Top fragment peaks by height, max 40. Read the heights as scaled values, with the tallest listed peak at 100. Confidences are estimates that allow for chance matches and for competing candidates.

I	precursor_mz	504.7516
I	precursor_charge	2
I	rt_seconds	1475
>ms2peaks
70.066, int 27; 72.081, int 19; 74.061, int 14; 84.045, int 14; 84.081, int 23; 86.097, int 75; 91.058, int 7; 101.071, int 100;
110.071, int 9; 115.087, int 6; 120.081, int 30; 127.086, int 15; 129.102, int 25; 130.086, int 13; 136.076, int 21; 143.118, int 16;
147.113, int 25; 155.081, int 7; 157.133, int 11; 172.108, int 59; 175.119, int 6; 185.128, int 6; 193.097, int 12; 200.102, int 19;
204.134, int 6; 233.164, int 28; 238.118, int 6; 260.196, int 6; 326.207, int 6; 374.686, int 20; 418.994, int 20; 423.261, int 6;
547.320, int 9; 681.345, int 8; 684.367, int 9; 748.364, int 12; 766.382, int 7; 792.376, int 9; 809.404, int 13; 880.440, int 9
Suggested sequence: [Carbamidomethyl]-AAQEEYIK (confidence 0.85); else none of these (confidence 0.15)
PTMs: carbamidomethylation on the N-terminus
Formula: C44H69N11O16
Precursor error: -3.7 ppm
Explained intensity: 58%
Cleavages seen: 6 of 7
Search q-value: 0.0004
Measured neutral mass: 1007.489 Da
Residues whose order the peaks leave open: none
Marked peaks: 101.071 (a1), 86.097 (Imm-L/I), 172.108 (a2), 129.102 (y1-H2O), 147.113 (y1), 84.081 (Imm-K-NH3), 136.076 (Imm-Y), 200.102 (b2), 84.045 (Imm-E-H2O), 130.086 (y1-NH3), 809.404 (y6), 792.376 (y6-NH3), 880.440 (y7), 681.345 (y5), 260.196 (y2), 423.261 (y3)

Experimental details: The sample: material: liver. Proteins were proteolysed with trypsin. These are HCD spectra.